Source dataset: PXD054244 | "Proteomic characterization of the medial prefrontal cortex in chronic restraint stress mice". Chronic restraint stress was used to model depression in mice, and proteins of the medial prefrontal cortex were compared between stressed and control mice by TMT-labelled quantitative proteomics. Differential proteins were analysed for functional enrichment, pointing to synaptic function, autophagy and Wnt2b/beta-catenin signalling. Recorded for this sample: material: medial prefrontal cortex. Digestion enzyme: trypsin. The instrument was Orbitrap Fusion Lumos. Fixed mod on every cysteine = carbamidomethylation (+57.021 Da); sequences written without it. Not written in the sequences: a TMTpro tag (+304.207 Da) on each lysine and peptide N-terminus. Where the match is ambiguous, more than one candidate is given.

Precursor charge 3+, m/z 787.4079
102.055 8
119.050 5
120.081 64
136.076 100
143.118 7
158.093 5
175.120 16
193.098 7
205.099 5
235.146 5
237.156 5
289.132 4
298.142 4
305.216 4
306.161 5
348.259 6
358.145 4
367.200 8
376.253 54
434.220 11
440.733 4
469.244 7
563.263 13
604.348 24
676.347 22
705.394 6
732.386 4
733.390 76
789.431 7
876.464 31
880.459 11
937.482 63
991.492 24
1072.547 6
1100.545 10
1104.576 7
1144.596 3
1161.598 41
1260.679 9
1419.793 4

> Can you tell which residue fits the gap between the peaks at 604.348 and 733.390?
The residue mass of glutamate (E) is 129.043, which matches the gap of 129.042.

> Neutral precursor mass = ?
That works out to 2359.202 Da: (m/z − 1.00728) × 3.

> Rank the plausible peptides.
APMEFGYVGIDSILEQMR (near certain)

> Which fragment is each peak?
136.076: imm Y; 733.390: b4; 120.081: imm F; 937.482: b6; 376.253: b1; 1161.598: y10; 876.464: y7; 991.492: y8; 604.348: b3; 676.347: y5; 175.120: y1; 563.263: y4; 434.220: y3; 880.459: b5; 1100.545: b7; 102.055: imm E; 789.431: y6; 1104.576: y9; 705.394: a4; 1072.547: a7; 348.259: a1; 306.161: y2; 158.093: y1-NH3; 205.099: internal FG; 305.216: whole tag; 358.145: internal PME; 289.132: y2-NH3